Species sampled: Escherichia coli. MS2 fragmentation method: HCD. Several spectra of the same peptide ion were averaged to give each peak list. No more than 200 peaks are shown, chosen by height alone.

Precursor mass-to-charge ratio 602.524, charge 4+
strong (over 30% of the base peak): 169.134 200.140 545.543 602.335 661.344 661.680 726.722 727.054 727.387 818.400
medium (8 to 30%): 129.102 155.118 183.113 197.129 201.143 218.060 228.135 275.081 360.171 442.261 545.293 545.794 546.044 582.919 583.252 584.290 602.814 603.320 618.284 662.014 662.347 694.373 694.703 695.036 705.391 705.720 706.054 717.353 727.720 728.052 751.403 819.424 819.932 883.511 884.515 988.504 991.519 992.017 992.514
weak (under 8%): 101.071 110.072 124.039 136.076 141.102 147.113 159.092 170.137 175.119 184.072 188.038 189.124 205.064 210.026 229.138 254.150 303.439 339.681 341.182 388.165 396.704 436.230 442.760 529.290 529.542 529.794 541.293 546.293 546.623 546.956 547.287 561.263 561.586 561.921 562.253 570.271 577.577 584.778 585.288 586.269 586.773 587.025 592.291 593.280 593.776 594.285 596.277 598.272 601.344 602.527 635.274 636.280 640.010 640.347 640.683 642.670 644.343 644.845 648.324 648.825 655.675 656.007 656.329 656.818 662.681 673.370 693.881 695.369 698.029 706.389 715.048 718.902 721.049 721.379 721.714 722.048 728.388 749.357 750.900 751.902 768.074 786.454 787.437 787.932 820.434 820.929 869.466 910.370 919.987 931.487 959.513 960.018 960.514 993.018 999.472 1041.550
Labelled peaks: immonium Q 101.071, immonium H 110.072, immonium Y 136.076, immonium W 159.092, y1+ 175.119, y3+ 436.230, b13+++ 582.919, b13+++ isotope 583.252, y9++ 592.291, precursor-NH3++++ 598.272, precursor++++ 602.527, b5+ 635.274, b5+ isotope 636.280, y10++ 656.329, y5+ 661.344, y5+ isotope 662.347, y11++ 749.357, b7+ 910.370
Proposed sequence: RAEYDQM(ox)WQHRNDPQFNR
Confidence: 90%
Modifications: oxidation on M7 | Calculated mass: 2406.0672 Da | Intensity explained: 9% | Protein's organism: Escherichia coli